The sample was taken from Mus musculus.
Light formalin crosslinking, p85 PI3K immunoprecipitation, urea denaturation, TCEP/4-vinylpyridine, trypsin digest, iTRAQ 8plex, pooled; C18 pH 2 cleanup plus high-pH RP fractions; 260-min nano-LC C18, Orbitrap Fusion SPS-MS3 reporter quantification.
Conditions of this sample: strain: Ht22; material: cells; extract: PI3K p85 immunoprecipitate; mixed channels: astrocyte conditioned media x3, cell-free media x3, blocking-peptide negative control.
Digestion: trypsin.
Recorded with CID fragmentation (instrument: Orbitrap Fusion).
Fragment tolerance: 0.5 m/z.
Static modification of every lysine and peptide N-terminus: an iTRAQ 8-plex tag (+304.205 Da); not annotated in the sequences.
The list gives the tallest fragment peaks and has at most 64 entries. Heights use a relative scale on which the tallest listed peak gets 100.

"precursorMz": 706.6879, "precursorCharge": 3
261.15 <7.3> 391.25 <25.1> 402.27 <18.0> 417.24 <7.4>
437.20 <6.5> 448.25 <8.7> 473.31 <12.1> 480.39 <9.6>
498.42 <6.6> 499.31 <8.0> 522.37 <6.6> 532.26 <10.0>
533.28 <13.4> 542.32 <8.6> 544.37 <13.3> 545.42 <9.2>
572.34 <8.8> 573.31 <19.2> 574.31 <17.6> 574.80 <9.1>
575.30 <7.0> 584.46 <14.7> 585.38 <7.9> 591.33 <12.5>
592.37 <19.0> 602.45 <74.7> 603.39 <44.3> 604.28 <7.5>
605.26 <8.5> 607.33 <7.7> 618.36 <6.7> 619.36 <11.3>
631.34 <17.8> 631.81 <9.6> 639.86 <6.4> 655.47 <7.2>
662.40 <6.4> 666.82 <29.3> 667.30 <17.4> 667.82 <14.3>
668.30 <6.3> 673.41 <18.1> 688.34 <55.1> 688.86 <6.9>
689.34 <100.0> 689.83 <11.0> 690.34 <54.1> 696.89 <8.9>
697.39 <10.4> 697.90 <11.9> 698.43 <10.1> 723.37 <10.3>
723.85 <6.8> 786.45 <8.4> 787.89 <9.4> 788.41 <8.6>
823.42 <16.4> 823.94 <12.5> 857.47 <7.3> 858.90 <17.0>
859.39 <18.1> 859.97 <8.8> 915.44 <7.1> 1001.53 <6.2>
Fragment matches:
mz,ion
402.27,y3
473.31,y4
544.37,y5
631.34,b7++
655.47,y6-H2O
666.82,b8++
673.41,y6
688.34,y12++
723.37,b9++
786.45,y7
787.89,b10++
823.42,b11++
857.47,y8
858.90,b12++
915.44,b13++
1001.53,b5
Candidate sequences: {"M[Oxidation]YEQEM[Oxidation]IAIEAAINR": "good"}
Modified residues: oxidation on M1 and oxidation on M6
Chemical formula: C83[13C]7H148N23[15N]O30S2
Mass error: -1.0 ppm
Intensity explained: 26%
Bond coverage: 9 of 14
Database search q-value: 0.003
Order not fixed by the main ion series: M1-E3, Q4-E5, M6-I7, N14-R15